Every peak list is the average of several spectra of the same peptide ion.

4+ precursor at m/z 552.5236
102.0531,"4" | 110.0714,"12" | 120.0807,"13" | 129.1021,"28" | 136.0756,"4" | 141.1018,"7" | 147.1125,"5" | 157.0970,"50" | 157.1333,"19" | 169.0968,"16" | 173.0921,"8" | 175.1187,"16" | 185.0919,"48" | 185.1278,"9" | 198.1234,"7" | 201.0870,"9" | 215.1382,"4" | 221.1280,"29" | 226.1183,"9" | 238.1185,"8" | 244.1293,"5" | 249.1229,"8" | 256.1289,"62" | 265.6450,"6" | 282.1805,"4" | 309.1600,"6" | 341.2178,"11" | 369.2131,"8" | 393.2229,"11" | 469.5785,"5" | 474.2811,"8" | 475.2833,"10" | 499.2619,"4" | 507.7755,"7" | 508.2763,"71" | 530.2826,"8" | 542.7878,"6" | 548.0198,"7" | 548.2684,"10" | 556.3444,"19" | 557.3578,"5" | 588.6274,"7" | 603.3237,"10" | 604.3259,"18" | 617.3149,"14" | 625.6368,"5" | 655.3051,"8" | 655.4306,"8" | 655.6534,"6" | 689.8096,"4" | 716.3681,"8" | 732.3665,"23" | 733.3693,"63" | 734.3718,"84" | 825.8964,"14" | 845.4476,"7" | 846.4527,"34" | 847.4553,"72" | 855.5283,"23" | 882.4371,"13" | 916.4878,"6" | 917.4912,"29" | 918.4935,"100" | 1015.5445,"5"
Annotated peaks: 175.1187: y1; 393.2229: y3; 530.2826: y4; 265.6450: y4++; 617.3149: y5; 309.1600: y5++; 469.5785: y11+++; 825.8964: y13++; 882.4371: y14++; 588.6274: y14+++; 244.1293: b2; 689.8096: b11++; 226.1183: b2-H2O; 548.0198: p-H2O++++; 548.2684: p-NH3++++; 102.0531: immonium E; 110.0714: immonium H; 120.0807: immonium F; 136.0756: immonium Y
Proposed peptide: N(deam)KAELDEYREELVSHFAR
Estimated confidence: very strong
Calculated mass: 2206.0655 Da
Intensity explained: 15%
Bonds covered: 9 of 17
From protein: Z-ring associated protein G (zapG, P0ADW3)
Position in protein: 41-58

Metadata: Origin (species): Escherichia coli. Peptides were fragmented with HCD.